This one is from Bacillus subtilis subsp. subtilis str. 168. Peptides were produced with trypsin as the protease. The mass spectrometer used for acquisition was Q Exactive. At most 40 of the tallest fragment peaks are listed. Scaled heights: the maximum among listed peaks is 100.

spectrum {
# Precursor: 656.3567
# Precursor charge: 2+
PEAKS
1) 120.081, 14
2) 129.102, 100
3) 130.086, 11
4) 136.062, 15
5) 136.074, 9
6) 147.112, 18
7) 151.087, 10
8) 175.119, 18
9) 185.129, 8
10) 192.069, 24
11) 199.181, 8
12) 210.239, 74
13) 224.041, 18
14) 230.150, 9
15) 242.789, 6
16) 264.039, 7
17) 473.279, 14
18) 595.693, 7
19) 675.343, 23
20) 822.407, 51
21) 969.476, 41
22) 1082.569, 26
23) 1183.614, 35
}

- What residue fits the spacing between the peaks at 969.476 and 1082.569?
  Taking the difference yields 113.093, in agreement with leucine or isoleucine (L/I), residue mass 113.084.

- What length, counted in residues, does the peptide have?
  Residues: 11.

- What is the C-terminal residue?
  R = arginine.

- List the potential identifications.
  KTLFFSDVQAR 99%

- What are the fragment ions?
  175.119 y(1) +R, 473.279 y(4) +VQA, 675.343 y(6) +SD, 822.407 y(7) +F, 969.476 y(8) +F, 1082.569 y(9) +L, 1183.614 y(10) +T, 230.150 b(2) +KT, 120.081 F immonium

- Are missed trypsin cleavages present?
  Missed cleavage count: 1; located after K1.

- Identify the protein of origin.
  Aryl-phospho-beta-D-glucosidase BglH (bglH, P40740), residues 256 to 266.

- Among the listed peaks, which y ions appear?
  y1, y4, y6, y7, y8, y9 and y10.

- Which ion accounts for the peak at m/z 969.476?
  The signal at m/z 969.476 is annotated y(8): the last 8 residues (FFSDVQAR), charge 1+.